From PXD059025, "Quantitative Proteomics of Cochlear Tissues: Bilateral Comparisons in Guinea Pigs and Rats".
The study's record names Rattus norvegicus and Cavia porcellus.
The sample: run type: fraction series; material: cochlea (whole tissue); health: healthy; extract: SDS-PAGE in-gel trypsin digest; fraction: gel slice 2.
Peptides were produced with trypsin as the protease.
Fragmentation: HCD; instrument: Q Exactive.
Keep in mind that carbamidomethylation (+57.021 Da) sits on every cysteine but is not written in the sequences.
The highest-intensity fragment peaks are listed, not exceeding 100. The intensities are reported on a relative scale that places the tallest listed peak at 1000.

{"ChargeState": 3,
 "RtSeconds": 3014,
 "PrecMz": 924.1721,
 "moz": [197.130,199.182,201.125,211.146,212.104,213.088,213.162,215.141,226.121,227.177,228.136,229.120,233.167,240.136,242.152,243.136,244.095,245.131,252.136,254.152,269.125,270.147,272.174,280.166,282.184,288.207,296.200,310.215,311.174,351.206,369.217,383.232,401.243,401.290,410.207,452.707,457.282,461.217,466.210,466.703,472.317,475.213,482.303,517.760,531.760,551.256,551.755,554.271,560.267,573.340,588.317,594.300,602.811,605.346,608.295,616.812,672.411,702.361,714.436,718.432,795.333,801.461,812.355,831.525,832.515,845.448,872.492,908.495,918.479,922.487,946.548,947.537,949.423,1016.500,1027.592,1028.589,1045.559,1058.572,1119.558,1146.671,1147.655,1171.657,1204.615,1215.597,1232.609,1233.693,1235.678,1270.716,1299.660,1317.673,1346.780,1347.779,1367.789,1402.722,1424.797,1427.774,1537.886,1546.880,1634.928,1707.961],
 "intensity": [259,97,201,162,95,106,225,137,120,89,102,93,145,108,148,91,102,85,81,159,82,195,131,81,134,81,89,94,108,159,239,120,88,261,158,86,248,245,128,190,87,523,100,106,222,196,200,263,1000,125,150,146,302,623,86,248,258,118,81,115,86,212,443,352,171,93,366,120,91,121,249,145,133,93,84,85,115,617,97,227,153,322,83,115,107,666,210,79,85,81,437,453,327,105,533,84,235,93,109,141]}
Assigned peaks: 197.130 = internal-PV, 199.182 = internal-IL-CO, 201.125 = internal-EV-CO, 213.088 = internal-PD, 213.162 = internal-VI, 227.177 = internal-IL, 229.120 = internal-EV, 254.152 = internal-GPV, 269.125 = b(5)-NH3(2+), 288.207 = y(2), 310.215 = internal-PVI, 401.290 = y(3), 466.210 = b(8)-H2O(2+), 466.703 = b(8)-NH3(2+), 475.213 = b(8)(2+), 531.760 = b(9)(2+), 551.256 = b(10)-H2O(2+), 551.755 = b(10)-NH3(2+), 554.271 = b(5), 560.267 = b(10)(2+), 573.340 = y(5), 608.295 = b(11)-NH3(2+), 616.812 = b(11)(2+), 672.411 = y(6), 795.333 = b(7)-NH3, 801.461 = y(7), 812.355 = b(7), 872.492 = y(8), 949.423 = b(8), 1058.572 = y(9), 1171.657 = y(10), 1204.615 = a(11), 1215.597 = b(11)-NH3, 1232.609 = b(11), 1270.716 = y(11), 1367.789 = y(12), 1402.722 = b(13), 1424.797 = y(13), 1537.886 = y(14)
Top candidate: QRGPDEEHLGILGPVIWAEVGDIIR isolated at M+1
Match probability: 0.90
PTMs: none | Molecular formula: C124H197N35O37 | Theoretical neutral mass: 2768.4610 Da | Bond coverage: 17 of 24 | Residues whose order the peaks leave open: Q1-D5, G21-D22, I24-R25